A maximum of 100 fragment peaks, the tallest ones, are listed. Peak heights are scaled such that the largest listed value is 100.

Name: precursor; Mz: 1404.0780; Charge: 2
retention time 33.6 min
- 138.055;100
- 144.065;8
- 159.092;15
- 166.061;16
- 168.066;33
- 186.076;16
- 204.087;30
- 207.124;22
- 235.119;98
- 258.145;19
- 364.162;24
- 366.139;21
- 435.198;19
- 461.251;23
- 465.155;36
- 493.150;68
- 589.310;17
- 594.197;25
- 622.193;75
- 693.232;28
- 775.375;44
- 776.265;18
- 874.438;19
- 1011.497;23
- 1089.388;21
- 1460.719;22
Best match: C(pyrocam)DPHEATC(cam)YDDGKTYHVGEQWQK - 35%; alternatively something else - 65%
Measured neutral mass: 2806.141 Da
Labelled peaks: y3 at 461.251; y4 at 589.310; y6 at 775.375; y7 at 874.438; y8 at 1011.497; y12 at 1460.719; b4 at 493.150; b5 at 622.193; b6 at 693.232; y2-NH3 at 258.145; b7-H2O at 776.265; a4 at 465.155; a5 at 594.197; PH-CO internal at 207.124; PH internal at 235.119; PHE internal at 364.162; PHEA internal at 435.198; imm. W at 159.092

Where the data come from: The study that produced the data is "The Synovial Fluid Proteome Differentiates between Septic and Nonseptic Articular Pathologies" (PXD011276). The biological material was derived from Equus caballus. Proteins were cut into peptides with trypsin. Mass spectrometer used: Q Exactive.